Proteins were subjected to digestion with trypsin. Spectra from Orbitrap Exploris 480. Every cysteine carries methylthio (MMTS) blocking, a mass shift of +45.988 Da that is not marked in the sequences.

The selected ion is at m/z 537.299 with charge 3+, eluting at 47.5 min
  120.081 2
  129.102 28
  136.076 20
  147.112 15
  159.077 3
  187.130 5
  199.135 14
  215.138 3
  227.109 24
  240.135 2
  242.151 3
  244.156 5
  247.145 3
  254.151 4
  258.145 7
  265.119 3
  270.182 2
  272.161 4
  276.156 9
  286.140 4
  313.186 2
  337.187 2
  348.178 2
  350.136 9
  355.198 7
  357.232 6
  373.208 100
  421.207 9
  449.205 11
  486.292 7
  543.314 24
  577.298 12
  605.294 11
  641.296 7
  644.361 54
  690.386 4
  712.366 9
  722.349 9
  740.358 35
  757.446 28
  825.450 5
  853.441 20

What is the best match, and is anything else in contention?
YKYEGVILTGLPEK - very strong

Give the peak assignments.
129.102 [y1-H2O]; 136.076 [imm Y]; 147.112 [y1]; 159.077 [internal-TG]; 215.138 [internal-LT]; 258.145 [y2-H2O]; 270.182 [internal-GVI]; 272.161 [y5(2+)]; 276.156 [y2]; 286.140 [internal-EGV]; 350.136 [internal-YEG]; 355.198 [y3-H2O]; 373.208 [y3]; 421.207 [internal-KYE]; 449.205 [internal-YEGV]; 486.292 [y4]; 543.314 [y5]; 641.296 [b5]; 644.361 [y6]; 712.366 [a6]; 722.349 [b6-H2O]; 740.358 [b6]; 757.446 [y7]; 825.450 [a7]; 853.441 [b7]

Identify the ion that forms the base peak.
m/z 373.208 is y3: the last 3 residues (PEK), charge 1+.